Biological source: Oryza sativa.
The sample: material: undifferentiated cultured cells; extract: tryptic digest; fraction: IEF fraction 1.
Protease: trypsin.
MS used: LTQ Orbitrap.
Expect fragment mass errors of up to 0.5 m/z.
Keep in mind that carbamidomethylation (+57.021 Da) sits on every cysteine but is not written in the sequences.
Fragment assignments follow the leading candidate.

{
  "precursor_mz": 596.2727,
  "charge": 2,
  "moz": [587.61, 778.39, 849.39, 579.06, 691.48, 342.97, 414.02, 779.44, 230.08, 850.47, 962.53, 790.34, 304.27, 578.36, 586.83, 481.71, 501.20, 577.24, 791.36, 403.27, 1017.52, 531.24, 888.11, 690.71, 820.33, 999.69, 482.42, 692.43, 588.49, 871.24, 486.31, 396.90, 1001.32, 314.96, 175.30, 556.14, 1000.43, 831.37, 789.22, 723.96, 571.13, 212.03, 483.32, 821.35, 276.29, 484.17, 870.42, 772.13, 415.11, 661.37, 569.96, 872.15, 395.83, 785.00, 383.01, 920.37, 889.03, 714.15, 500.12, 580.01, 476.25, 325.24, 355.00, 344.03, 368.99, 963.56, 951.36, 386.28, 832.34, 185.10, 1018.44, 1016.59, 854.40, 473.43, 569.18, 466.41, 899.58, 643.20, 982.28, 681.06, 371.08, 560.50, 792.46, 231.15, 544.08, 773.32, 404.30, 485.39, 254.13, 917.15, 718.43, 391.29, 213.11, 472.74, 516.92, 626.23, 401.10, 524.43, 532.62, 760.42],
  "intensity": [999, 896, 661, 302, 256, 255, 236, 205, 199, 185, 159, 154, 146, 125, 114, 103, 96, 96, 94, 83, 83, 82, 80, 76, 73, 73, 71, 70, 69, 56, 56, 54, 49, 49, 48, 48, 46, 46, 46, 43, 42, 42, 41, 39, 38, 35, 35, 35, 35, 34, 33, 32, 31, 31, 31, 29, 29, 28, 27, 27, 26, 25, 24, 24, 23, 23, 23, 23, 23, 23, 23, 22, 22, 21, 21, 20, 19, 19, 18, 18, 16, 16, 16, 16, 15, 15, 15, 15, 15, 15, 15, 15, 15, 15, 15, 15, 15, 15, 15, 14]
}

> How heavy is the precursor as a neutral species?
A neutral mass of 1190.531 Da follows from (m/z − 1.00728) × 2.

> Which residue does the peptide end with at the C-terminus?
R, that is, arginine.

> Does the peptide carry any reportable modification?
None.

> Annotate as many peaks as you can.
175.30 [y1+], 304.27 [y2+], 403.27 [y3+], 531.24 [y4+], 691.48 [y5+], 778.39 [y6+], 849.39 [y7+], 962.53 [y8+], 481.71 [y8++], 230.08 [b2+], 342.97 [b3+], 414.02 [b4+], 501.20 [b5+], 661.37 [b6+], 789.22 [b7+], 1017.52 [b9+], 831.37 [y7-H2O+], 212.03 [b2-H2O+], 325.24 [b3-H2O+], 870.42 [b8-H2O+], 1000.43 [b9-NH3+], 587.61 [precursor-H2O++], 404.30 [y3+ isotope], 415.11 [b4+ isotope], 692.43 [y5+ isotope], 779.44 [y6+ isotope], 850.47 [y7+ isotope], 963.56 [y8+ isotope], 1018.44 [b9+ isotope]

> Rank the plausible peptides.
DNLASCQVER, firm, 99%

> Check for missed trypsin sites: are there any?
No missed sites.